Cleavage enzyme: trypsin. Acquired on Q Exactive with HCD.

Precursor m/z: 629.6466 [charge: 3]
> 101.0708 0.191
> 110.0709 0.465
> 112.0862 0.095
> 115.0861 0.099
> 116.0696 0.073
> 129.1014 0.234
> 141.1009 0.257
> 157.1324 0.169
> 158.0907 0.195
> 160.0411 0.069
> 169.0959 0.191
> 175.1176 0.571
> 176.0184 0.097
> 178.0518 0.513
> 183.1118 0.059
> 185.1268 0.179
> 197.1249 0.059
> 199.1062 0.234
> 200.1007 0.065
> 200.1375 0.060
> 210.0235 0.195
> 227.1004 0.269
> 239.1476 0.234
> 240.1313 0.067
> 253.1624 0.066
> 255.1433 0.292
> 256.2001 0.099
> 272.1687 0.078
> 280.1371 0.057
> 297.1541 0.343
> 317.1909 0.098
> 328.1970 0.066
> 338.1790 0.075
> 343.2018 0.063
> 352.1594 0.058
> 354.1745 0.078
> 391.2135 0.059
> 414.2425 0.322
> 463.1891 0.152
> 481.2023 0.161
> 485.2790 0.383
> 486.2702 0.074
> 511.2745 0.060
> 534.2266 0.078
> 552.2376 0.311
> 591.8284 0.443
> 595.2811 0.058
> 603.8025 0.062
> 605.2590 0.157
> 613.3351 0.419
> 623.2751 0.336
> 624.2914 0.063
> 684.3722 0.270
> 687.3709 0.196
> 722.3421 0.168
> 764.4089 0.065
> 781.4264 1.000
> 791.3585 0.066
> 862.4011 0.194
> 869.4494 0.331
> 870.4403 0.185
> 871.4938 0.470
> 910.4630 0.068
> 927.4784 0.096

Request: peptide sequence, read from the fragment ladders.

From precursor m/z 629.6466 and charge 3+, the neutral mass comes to 1885.918 Da.

From a start of water plus a proton (19.018), the y ions read from the C-terminal end:
y1 175.1176: +156.0998 = R
y2 272.1687: +97.0511 = P
y3 343.2018: +71.0331 = A
y4 414.2425: +71.0407 = A
y5 485.2790: +71.0365 = A
y6 613.3351: +128.0561 = Q
y7 684.3722: +71.0371 = A
y8 781.4264: +97.0542 = P
y9 910.4630: +129.0366 = E
Whole peptide (MH+) minus the last y ion: 976.46 = residues left unassigned

b ladder from the N-terminus, baseline proton = 1.007:
b(n) 481.2023: +480.1950 = residues left unassigned
b(n) 552.2376: +71.0353 = A
b(n) 623.2751: +71.0375 = A
b(n) 722.3421: +99.0670 = V

Between the cleavages of b 722.3421 and y 910.4630, by the precursor mass: 255.13 = residues left unassigned

What the steps support is [480.1950]AAV[255.13]EPAQAAAPR; they leave the rest open.

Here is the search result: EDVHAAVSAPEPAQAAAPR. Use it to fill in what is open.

480.1950 = EDVH (calculated 480.197)
255.13 = SAP (calculated 255.122)
Whole peptide: calculated 1885.928 Da, measured 1885.918.

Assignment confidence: confident
Ions assigned:
m/z 781.43: y8
m/z 175.12: y1
m/z 110.07: Imm-H
m/z 613.34: y6
m/z 485.28: y5
m/z 297.15: int PAQ
m/z 623.28: b6
m/z 414.24: y4
m/z 552.24: b5
m/z 255.14: y2-17
m/z 684.37: y7
m/z 227.10: int PE
m/z 141.10: int AP-28
m/z 199.11: int PE-28
m/z 158.09: y1-17
m/z 862.40: b9-18
m/z 101.07: Imm-Q
m/z 169.10: int AP
m/z 870.44: y18-18^2+
m/z 722.34: b7
m/z 481.20: b4
m/z 605.26: b6-18
m/z 463.19: b4-18
m/z 112.09: Imm-R-17
m/z 272.17: y2
m/z 534.23: b5-18
m/z 910.46: y9
m/z 240.13: int AAP
m/z 791.36: b8-18
m/z 200.10: int AQ
m/z 343.20: y3
m/z 391.21: y8^2+
m/z 595.28: a6
m/z 352.16: int DVH
m/z 280.14: int HAA